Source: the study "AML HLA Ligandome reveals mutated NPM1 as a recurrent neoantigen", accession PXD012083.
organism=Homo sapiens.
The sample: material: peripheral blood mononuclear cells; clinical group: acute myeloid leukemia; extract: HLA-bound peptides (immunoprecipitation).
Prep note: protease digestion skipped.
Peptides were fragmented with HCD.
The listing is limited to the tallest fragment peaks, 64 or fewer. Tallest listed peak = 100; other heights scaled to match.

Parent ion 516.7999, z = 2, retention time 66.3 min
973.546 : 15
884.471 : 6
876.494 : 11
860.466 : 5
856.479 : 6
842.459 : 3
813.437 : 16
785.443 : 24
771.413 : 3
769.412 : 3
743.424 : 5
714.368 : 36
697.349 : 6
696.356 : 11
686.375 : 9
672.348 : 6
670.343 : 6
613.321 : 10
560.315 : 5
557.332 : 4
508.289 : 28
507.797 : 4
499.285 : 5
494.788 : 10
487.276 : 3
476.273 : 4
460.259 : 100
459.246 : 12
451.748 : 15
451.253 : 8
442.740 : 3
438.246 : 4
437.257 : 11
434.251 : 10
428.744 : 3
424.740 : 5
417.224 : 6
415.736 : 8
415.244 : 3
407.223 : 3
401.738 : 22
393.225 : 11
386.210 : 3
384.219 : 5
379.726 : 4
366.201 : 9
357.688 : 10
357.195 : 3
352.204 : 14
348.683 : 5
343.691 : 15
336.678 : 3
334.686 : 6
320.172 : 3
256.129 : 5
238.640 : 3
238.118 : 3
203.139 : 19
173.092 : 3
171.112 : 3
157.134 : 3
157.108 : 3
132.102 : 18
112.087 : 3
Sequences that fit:
- RYRPGTVAL, probability 99%
Mods: none | Chemical formula: C46H77N15O12 | Theoretical neutral mass: 1031.5876 Da | Matched intensity: 38% | Bond coverage: 6 of 8 | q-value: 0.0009 | Observed mass: 1031.585 Da | Residues the ladder does not order: P4-T6
Ion assignments:
| m/z | ion |
|---|---|
| 132.102 | y1 +L |
| 203.139 | y2 +A |
| 557.332 | y6 |
| 876.494 | y8 +YR |
| 320.172 | b2 +RY |
| 476.273 | b3 +R |
| 366.201 | b6++ +PGT |
| 415.736 | b7++ +V |
| 451.253 | b8++ +A |
| 459.246 | b3-NH3 |
| 613.321 | b5-NH3 |
| 714.368 | b6-NH3 |
| 357.195 | b6-H2O++ |
| 357.688 | b6-NH3++ |
| 813.437 | b7-NH3 |
| 407.223 | b7-NH3++ |
| 884.471 | b8-NH3 |
| 442.740 | b8-NH3++ |
| 507.797 | prec-H2O++ |
| 508.289 | prec-NH3++ |
| 238.118 | internal PGT-H2O |
| 256.129 | internal PGT |
| 417.224 | internal YRP |
| 112.087 | Imm-R-NH3 |